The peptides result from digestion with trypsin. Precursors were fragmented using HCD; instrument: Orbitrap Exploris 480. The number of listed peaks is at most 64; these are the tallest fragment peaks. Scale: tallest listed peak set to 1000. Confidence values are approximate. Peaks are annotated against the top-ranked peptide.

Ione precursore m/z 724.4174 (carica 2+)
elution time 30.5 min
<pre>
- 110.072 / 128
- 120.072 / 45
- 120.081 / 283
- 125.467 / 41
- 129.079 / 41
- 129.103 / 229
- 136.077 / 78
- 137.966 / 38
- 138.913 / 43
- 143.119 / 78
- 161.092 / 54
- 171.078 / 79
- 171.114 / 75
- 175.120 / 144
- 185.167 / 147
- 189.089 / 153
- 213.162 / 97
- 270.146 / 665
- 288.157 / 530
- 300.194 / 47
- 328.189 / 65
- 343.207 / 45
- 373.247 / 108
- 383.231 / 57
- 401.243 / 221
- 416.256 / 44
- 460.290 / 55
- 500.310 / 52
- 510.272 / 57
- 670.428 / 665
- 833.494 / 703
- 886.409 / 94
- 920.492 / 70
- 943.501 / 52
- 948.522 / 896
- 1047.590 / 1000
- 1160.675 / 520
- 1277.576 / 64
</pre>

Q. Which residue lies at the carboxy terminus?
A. R, arginine.

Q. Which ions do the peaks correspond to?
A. 175.120: y1; 460.290: y4; 670.428: y6; 833.494: y7; 948.522: y8; 1047.590: y9; 1160.675: y10; 189.089: b2; 288.157: b3; 401.243: b4; 500.310: b5; 171.078: b2-H2O; 270.146: b3-H2O; 383.231: b4-H2O; 161.092: a2; 373.247: a4; 185.167: internal-VI-CO; 213.162: internal-VI; 300.194: internal-SVI; 328.189: internal-IVD; 136.077: Imm-Y

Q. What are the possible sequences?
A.
- TSVIVDYPIITAR 0.99